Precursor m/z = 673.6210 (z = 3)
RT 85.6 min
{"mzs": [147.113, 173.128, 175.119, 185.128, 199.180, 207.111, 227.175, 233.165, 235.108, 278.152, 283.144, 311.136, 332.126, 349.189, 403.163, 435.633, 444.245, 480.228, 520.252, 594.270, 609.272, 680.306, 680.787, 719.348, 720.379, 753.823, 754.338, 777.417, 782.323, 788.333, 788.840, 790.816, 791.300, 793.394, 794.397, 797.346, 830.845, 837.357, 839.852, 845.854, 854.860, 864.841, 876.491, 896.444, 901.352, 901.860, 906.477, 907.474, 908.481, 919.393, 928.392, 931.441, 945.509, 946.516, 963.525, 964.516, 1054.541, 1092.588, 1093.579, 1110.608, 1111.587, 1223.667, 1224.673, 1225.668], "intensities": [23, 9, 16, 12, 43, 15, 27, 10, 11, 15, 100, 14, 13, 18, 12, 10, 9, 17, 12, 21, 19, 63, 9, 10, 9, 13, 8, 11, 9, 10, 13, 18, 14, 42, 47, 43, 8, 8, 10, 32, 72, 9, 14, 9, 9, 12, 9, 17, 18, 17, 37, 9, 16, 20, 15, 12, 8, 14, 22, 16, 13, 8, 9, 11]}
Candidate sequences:
1. YFDSFGDLSSASAIMGNAK + a calcium ion in place of two protons (+37.947 Da) (site open)	unlikely, 35%
2. other	likely, 65%
Assignments: y1 at 147.113 | y5 at 520.252 | y15++ at 753.823 | y16++ at 797.346 | y17++ at 854.860 | y18++ at 928.392 | b2 at 311.136 | y16-H2O++ at 788.333 | y16-NH3++ at 788.840 | y17-H2O++ at 845.854 | y18-H2O++ at 919.393 | a2 at 283.144

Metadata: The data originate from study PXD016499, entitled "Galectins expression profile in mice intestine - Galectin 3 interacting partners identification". Material from Mus musculus was analysed. Sample details: strain: C57BL/6; material: jejunum enterocytes. Digestion protease: trypsin. Acquired with HCD fragmentation.